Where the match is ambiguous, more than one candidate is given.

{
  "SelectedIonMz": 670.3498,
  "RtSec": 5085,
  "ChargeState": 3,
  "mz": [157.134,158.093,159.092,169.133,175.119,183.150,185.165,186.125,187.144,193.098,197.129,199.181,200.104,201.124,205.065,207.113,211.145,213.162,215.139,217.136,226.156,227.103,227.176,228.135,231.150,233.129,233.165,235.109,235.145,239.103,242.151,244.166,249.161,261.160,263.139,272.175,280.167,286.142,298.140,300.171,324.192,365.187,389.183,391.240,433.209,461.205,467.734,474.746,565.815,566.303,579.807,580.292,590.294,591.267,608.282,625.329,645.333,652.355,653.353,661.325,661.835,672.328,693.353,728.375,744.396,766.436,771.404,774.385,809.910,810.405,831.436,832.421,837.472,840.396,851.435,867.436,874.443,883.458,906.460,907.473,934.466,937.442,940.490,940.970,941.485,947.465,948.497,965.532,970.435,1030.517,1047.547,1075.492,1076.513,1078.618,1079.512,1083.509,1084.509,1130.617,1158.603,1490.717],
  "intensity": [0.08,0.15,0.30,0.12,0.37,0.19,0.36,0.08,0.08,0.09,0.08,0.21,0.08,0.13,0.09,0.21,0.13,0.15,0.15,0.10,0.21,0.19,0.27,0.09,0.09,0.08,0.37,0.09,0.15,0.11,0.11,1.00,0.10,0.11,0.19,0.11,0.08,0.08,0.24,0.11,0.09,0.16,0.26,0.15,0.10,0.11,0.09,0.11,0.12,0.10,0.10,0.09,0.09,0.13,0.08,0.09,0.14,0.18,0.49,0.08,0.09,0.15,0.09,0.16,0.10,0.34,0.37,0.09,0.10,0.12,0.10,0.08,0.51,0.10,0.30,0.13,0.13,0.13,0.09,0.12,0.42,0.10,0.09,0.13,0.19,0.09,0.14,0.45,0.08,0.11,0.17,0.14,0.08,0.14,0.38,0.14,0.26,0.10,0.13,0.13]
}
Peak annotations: y2 at 244.166, y7 at 851.435, imm(W) at 159.092, y2-H2O at 226.156, b12(2+) at 728.375, y3 at 391.240, y14(2+) at 867.436, y15(2+) at 940.970, b9 at 1158.603, b14-H2O(2+) at 874.443, b13(2+) 13C at 810.405, b7(2+) at 474.746, b13(2+) at 809.910, a9 at 1130.617, b9(2+) at 579.807, y5 at 625.329
Possible identities:
1. KFSNWREPIPEAYFPK: 99%
Modifications: none
Molecular formula: C97H137N23O24
Precursor error: +3.4 ppm
Order not shown by the fragments: S3-E7, P8-I9, P10-E11, P15-K16
Probably mixed in: FLGDYVENLNR, 2+, precursor 670.33. Ions: y1 at 175.119, b2 at 261.160, b4 at 433.209, y5 at 645.333, y6 at 744.396, y9 at 1079.512

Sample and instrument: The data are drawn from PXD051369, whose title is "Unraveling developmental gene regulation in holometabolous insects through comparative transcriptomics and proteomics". Species: Bombyx mori. Conditions of this sample: material: whole animal; time: egg, freshly laid (white); stage: egg. The protease here was trypsin. Measured on Orbitrap Exploris 480 (HCD).